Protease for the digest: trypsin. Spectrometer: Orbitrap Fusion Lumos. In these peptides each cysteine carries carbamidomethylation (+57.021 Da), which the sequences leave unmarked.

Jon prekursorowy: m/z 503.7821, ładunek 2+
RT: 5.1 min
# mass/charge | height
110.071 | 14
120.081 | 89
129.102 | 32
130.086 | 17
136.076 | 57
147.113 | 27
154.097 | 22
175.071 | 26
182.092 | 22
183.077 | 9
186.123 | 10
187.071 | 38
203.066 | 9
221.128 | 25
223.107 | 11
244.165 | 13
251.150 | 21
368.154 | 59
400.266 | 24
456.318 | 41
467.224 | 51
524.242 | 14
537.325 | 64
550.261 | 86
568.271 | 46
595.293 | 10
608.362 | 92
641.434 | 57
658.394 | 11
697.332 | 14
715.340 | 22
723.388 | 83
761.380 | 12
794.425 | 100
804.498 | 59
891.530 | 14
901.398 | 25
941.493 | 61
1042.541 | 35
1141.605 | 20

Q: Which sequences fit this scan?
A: DSYGKPLVK
Certainty: confident, 99%
Next best: none close

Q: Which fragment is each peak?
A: 129.102 [y1-H2O], 130.086 [y1-NH3], 136.076 [imm Y], 147.113 [y1], 175.071 [a2], 203.066 [b2], 456.318 [y4], 641.434 [y6], 761.380 [b7], 804.498 [y7], 891.530 [y8]

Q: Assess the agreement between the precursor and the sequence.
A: m/z (calc) = 503.7820; error = +0.1 ppm.

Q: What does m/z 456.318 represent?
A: The ion y4 accounts for m/z 456.318: the last 4 residues (PLVK), charge 1+.

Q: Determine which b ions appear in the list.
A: b2 and b7.